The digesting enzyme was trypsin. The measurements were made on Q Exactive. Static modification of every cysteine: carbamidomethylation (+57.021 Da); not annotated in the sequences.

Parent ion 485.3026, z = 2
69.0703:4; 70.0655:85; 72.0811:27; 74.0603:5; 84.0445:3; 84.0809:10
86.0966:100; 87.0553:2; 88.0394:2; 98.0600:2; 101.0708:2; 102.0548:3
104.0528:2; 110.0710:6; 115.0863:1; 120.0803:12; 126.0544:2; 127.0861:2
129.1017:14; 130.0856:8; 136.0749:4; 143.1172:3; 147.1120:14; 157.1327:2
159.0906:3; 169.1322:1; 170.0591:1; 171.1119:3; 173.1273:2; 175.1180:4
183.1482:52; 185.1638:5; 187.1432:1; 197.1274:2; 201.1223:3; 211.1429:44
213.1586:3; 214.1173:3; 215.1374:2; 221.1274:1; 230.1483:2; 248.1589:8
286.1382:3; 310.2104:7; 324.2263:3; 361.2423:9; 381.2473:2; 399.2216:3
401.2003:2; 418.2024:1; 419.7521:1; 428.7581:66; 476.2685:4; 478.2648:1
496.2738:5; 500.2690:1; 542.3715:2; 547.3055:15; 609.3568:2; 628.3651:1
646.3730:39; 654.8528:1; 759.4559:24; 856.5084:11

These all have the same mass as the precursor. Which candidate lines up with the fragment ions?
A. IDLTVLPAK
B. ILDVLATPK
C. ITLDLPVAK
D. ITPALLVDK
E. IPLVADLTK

E - IPLVADLTK.

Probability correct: 99%
Peaks accounted for: 86.0966: immonium L/I, 70.0655: immonium P, 428.7581: y8++, 183.1482: a2, 211.1429: b2, 646.3730: y6, 72.0811: immonium V, 759.4559: y7, 547.3055: y5, 147.1120: y1, 129.1017: y1-H2O, 856.5084: y8, 84.0809: immonium K-NH3, 361.2423: y3, 248.1589: y2, 130.0856: y1-NH3, 310.2104: internal PLV, 74.0603: immonium T, 496.2738: internal PLVAD, 185.1638: internal LV-CO, 476.2685: y4, 213.1586: internal LV, 324.2263: b3, 143.1172: internal VA-CO, 399.2216: internal LVAD, 286.1382: internal VAD, 171.1119: internal VA, 609.3568: b6, 230.1483: y2-H2O, 215.1374: internal LT, 381.2473: internal PLVA, 401.2003: internal ADLT, 88.0394: immonium D, 197.1274: internal LT-H2O, 628.3651: y6-H2O, 187.1432: internal LT-CO, 419.7521: y8-H2O++